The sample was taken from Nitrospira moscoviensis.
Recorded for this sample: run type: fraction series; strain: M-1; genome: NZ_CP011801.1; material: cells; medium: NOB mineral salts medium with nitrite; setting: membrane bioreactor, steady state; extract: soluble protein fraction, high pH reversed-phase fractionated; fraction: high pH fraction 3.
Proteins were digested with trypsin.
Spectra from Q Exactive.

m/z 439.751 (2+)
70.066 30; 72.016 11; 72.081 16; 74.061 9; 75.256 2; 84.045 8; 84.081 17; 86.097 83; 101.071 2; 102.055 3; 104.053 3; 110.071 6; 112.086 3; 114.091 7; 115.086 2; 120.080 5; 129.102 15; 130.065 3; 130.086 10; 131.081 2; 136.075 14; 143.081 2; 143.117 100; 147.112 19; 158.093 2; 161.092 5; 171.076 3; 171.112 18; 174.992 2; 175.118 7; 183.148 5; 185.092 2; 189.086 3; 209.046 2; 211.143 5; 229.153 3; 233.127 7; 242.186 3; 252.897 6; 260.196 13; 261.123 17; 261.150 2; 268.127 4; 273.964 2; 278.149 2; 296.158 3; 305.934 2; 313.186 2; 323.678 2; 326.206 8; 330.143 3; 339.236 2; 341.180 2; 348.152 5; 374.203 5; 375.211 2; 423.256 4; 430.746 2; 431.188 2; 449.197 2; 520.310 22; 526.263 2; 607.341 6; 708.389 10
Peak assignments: y1 +K = 147.112 | y2 +L = 260.196 | y3 +Y = 423.256 | y4 +P = 520.310 | y5 +S = 607.341 | y6 +T = 708.389 | b2 +GL = 171.112 | y1-H2O = 129.102 | y1-NH3 = 130.086 | y2-H2O = 242.186 | b4-H2O = 341.180 | a2 = 143.117 | parent-H2O 2+ = 430.746 | internal TS-CO = 161.092 | internal TS-H2O = 171.076 | internal SP = 185.092 | internal TS = 189.086 | internal PY-CO = 233.127 | internal PY = 261.123 | internal SPY-H2O = 330.143 | internal SPY = 348.152 | internal PYL = 374.203 | internal TSPY = 449.197 | immonium P = 70.066 | immonium T = 74.061 | immonium K-NH3 = 84.081 | immonium L/I = 86.097 | immonium Y = 136.075
Peptide call: GLTSPYLK - firm, 99%
Modifications: none; Molecular formula: C41H67N9O12; Monoisotopic mass: 877.4909 Da; Share of listed intensity explained: 75%; Cleavages seen: 6 of 7; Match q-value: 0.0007; Protein: ParB-like N-terminal domain-containing protein (NITMOv2_0036, A0A0K2G6C6); Residues: 266-273; Protein's organism: Nitrospira moscoviensis; Observed mass: 877.487 Da